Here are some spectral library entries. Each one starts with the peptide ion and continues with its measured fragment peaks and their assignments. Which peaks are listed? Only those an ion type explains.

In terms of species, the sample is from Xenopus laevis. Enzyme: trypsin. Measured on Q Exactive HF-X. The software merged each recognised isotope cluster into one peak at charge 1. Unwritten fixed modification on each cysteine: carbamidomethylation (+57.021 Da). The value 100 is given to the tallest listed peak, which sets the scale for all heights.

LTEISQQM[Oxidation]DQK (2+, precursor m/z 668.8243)
{102.055, 14} imm(E)
{129.102, 20} y1-H2O
{130.086, 9} y1-NH3
{147.113, 17} y1
{187.144, 34} a2
{197.128, 74} b2-H2O
{215.139, 58} b2
{231.098, 24} internal TE
{258.145, 14} y2-NH3
{275.171, 12} y2
{326.170, 59} b3-H2O
{344.180, 30} b3
{390.198, 14} y3
{391.129, 10} internal QM[Oxidation]D
{537.234, 19} y4
{665.292, 14} y5
{776.327, 9} y6-NH3
{793.347, 9} y6
{816.383, 52} y7-CH4SO
{880.381, 100} y7
{929.471, 13} y8-CH4SO
{993.464, 36} y8
{1058.510, 24} y9-CH4SO
{1122.506, 21} y9
Match confidence: 99%

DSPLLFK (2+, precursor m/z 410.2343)
{120.081, 17} imm(F)
{129.102, 23} y1-H2O
{130.086, 15} y1-NH3
{147.113, 27} y1
{175.071, 86} a2
{183.149, 28} internal PL-CO
{185.055, 2} b2-H2O
{199.180, 3} internal LL-CO
{203.066, 22} b2
{211.144, 35} internal PL
{227.175, 5} internal LL
{233.165, 7} internal LF-CO
{261.159, 3} internal LF
{276.170, 5} y2-H2O
{282.108, 7} b3-H2O
{294.181, 40} y2
{324.227, 23} internal PLL
{407.265, 36} y3
{471.294, 5} internal PLLF
{520.349, 37} y4
{617.401, 100} y5
Match confidence: 99%

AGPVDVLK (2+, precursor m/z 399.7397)
{101.071, 13} a2
{127.087, 16} internal GP-CO
{129.066, 15} b2
{129.102, 21} y1-H2O
{130.086, 12} y1-NH3
{147.113, 26} y1
{155.082, 10} internal GP
{260.197, 8} y2
{312.156, 13} internal PVD
{314.171, 5} internal VDV
{359.264, 7} y3
{364.220, 5} y7++
{411.225, 18} internal PVDV
{474.292, 33} y4
{573.360, 38} y5
{670.413, 100} y6
{727.434, 14} y7
Match confidence: 99%